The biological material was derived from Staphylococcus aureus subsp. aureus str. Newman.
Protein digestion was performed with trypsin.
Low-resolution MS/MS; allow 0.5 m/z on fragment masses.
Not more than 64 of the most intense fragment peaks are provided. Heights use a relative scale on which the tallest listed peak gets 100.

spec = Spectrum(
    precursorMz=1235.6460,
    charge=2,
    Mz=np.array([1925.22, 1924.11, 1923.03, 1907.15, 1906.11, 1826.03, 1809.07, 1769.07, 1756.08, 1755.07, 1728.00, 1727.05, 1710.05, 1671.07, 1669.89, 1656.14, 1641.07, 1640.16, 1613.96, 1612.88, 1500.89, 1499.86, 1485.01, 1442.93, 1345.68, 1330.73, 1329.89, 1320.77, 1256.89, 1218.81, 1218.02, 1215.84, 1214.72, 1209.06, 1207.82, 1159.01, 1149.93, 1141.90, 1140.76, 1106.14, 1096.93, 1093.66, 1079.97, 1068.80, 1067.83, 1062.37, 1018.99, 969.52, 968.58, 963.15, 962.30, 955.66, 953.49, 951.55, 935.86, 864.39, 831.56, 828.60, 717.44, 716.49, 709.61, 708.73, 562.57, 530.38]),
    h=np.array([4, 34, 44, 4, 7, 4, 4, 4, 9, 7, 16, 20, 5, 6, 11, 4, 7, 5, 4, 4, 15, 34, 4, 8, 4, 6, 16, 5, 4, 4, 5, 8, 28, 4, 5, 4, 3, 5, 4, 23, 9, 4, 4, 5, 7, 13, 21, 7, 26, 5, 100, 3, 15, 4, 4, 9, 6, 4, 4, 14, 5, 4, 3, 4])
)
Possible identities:
1. FLSSLPVGGIGLDFVHDNGYNLK[+8.0142] - 0.50
2. FLSSLPVGGLGLDFVHDNGYNLK[+8.0142] - 0.50
The sequence fits with Ile and with Leu.
Matched peaks (top candidate):
  716.49 y6
  831.56 y7
  968.58 y8
  1067.83 y9
  1214.72 y10
  1329.89 y11
  1442.93 y12
  1499.86 y13
  1612.88 y14
  1669.89 y15
  1727.05 y16
  864.39 y16^2+
  1826.03 y17
  1923.03 y18
  962.30 y18^2+
  1018.99 y19^2+
  1062.37 y20^2+
  1141.90 b12
  1256.89 b13
  1640.16 b16
  1755.07 b17
  951.55 y8-NH3
  1710.05 y16-NH3
  1809.07 y17-NH3
  1906.11 y18-NH3
  1096.93 y21-H2O^2+
  530.38 b5-H2O
  1485.01 b15-H2O
  717.44 y6 isotope
  969.52 y8 isotope
  1068.80 y9 isotope
  1215.84 y10 isotope
  1330.73 y11 isotope
  1500.89 y13 isotope
  1613.96 y14 isotope
  1671.07 y15 isotope
  1728.00 y16 isotope
  1756.08 b17 isotope
  1907.15 y18-NH3 isotope
  1924.11 y18 isotope